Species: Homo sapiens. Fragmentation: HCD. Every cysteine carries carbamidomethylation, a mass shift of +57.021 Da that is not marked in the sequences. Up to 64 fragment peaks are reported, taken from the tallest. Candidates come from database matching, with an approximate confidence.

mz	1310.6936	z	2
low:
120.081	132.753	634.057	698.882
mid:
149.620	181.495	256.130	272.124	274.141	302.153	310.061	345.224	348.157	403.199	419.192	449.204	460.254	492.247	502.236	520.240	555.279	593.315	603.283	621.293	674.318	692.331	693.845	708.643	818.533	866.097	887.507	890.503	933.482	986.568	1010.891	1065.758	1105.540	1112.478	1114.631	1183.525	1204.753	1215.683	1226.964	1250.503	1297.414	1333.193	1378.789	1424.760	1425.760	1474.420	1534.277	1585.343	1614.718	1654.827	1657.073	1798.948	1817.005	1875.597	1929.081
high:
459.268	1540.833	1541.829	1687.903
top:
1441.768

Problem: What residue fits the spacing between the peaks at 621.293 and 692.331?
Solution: Delta = 71.038; match: alanine (A) (residue mass 71.037).

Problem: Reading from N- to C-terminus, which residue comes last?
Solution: R (arginine).

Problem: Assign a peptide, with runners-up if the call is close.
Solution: TATFAQ[Deamidated]ALQFVPETQVSLLDNGLR (near certain)

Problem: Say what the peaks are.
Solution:
345.224,y3 +GLR
459.268,y4 +N
887.507,y8
986.568,y9 +V
1114.631,y10 +Q
1215.683,y11 +T
1441.768,y13 +PE
1540.833,y14 +V
1687.903,y15 +F
1929.081,y17 +LQ
274.141,b3 +TAT
492.247,b5 +FA
621.293,b6 +Q[Deamidated]
692.331,b7 +A
933.482,b9 +LQ
1424.760,y13-NH3
1798.948,y16-NH3
256.130,b3-H2O
403.199,b4-H2O
603.283,b6-H2O
674.318,b7-H2O
272.124,AQ[Deamidated]A internal
348.157,FAQ[Deamidated] internal
419.192,FAQ[Deamidated]A internal
449.204,TFAQ[Deamidated] internal
460.254,ALQF internal
555.279,PETQV internal
120.081,imm F
1425.760,y13-NH3 13C
1541.829,y14 13C

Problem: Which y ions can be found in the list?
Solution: y3, y4, y8, y9, y10, y11, y13, y14, y15 and y17.